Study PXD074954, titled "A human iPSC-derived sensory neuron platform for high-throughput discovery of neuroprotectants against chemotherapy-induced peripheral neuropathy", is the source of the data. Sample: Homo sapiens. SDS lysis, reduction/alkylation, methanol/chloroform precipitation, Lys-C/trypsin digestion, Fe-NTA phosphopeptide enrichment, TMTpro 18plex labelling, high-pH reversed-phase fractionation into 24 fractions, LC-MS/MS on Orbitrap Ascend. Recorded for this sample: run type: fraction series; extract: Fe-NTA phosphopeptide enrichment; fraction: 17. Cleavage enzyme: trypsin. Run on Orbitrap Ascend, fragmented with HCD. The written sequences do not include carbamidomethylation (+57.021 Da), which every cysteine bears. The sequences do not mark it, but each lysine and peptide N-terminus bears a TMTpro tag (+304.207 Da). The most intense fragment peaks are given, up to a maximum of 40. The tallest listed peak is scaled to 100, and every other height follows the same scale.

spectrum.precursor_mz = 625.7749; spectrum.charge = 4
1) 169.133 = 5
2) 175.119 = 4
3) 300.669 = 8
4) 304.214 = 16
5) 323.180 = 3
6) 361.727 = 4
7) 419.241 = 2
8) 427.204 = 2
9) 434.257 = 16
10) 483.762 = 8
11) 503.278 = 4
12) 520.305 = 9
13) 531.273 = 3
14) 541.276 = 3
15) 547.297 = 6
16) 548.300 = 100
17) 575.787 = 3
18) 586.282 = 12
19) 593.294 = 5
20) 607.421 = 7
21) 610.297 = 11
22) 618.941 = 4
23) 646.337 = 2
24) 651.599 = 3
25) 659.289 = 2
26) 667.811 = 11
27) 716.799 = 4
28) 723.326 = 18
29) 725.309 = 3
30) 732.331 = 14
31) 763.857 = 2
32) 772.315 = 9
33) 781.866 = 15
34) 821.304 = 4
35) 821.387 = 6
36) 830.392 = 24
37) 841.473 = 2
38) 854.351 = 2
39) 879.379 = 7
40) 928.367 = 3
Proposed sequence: ENPPVEDS(+79.97)S(+79.97)DEDDKR - high
Formula: C84[13C]14H158N22[15N]4O45P2; Error: +0.2 ppm; Explained intensity: 54%; Protein match: Dolichyl-diphosphooligosaccharide--protein glycosyltransferase subunit STT3B (STT3B, Q8TCJ2); Location: 491-505; Organism: Homo sapiens; Residues whose order the peaks leave open: P4-V5, E6-S9
Labelled peaks: 175.119: y(1), 304.214: y(2)++, 361.727: y(3)++, 419.241: y(4)++, 434.257: b(1), 483.762: y(5)++, 520.305: a(2), 531.273: b(2)-NH3, 541.276: y(6)++, 548.300: b(2), 575.787: y(7)-H3PO4++, 607.421: y(2), 651.599: y(13)+++, 659.289: y(8)-H3PO4++, 716.799: y(9)-H3PO4++, 821.304: y(10)-H2O++, 841.473: b(5), 879.379: y(12)-H3PO4++, 928.367: y(12)++